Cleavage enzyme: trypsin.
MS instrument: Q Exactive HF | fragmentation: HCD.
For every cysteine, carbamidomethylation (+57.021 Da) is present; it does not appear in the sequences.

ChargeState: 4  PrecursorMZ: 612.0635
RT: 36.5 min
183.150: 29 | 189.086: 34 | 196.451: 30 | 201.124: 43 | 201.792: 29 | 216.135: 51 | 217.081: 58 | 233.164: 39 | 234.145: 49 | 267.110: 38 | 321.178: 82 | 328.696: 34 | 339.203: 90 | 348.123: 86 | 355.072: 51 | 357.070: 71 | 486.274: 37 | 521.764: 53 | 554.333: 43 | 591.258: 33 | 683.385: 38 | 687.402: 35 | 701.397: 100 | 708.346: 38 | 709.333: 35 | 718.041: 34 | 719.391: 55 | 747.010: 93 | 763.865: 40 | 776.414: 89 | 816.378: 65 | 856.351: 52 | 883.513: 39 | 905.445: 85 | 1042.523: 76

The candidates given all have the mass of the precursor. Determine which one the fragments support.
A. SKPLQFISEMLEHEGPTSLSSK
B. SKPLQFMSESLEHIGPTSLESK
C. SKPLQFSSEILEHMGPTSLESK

A; SKPLQFISEMLEHEGPTSLSSK. Matched b and y ions by option: 12 for A, 4 for B and 4 for C.

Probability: 99%
Peak labels: 189.086 is internal-TS | 201.124 is internal-IS | 216.135 is b2 | 217.081 is internal-SE | 234.145 is y2 | 267.110 is internal-EH | 321.178 is y3 | 339.203 is internal-PLQ | 348.123 is internal-SEM | 486.274 is internal-PLQF | 521.764 is y10++ | 554.333 is b5 | 683.385 is b6-H2O | 701.397 is b6 | 708.346 is y13++ | 719.391 is y7 | 763.865 is y14-H2O++ | 776.414 is y8 | 816.378 is y15++ | 883.513 is b8-H2O | 905.445 is y9 | 1042.523 is y10